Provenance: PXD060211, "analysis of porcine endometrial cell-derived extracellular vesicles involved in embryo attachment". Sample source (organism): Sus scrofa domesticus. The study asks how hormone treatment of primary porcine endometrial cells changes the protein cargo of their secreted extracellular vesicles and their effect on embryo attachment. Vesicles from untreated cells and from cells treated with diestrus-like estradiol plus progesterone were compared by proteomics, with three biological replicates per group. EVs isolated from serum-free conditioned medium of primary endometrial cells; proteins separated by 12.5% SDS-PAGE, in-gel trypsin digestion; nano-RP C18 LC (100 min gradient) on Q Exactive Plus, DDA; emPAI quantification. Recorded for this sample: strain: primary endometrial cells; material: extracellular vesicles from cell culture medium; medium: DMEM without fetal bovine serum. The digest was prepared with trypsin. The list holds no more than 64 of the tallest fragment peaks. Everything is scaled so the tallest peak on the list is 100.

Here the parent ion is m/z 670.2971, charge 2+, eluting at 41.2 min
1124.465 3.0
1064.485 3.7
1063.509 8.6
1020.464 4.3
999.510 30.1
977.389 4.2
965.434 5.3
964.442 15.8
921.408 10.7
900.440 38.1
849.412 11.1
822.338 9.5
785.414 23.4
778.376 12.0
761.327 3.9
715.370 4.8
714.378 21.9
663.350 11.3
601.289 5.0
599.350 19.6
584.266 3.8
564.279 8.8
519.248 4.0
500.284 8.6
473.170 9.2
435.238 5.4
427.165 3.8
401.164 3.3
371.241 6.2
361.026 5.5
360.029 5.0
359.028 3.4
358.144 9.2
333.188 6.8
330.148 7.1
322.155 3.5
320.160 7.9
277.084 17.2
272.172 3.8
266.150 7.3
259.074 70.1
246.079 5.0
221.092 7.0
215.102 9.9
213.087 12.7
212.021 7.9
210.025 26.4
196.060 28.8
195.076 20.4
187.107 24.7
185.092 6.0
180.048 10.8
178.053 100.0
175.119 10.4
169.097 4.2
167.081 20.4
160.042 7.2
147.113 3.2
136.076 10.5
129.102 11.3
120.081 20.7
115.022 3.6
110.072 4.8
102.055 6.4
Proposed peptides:
  EM(+15.99)VDADVELM(+15.99)R [near certain, 99%]
PTMs: oxidation on M2 and oxidation on M10
Precursor error: +0.1 ppm
Neutral mass: 1338.580 Da
Stretches of unproven order: E1-M2
Peak labels: a1 (102.055) | y1 (175.119) | b2-CH4SO (213.087) | b2-H2O (259.074) | b2 (277.084) | y2 (322.155) | b3-H2O (358.144) | y3-CH4SO (371.241) | int VDAD (401.164) | y3 (435.238) | b4-H2O (473.170) | y4-CH4SO (500.284) | y4 (564.279) | y5-CH4SO (599.350) | y5 (663.350) | y6-CH4SO (714.378) | y6 (778.376) | y7-CH4SO (785.414) | y7 (849.412) | y8-CH4SO (900.440) | y8 (964.442) | y9-CH4SO (999.510) | y9 (1063.509)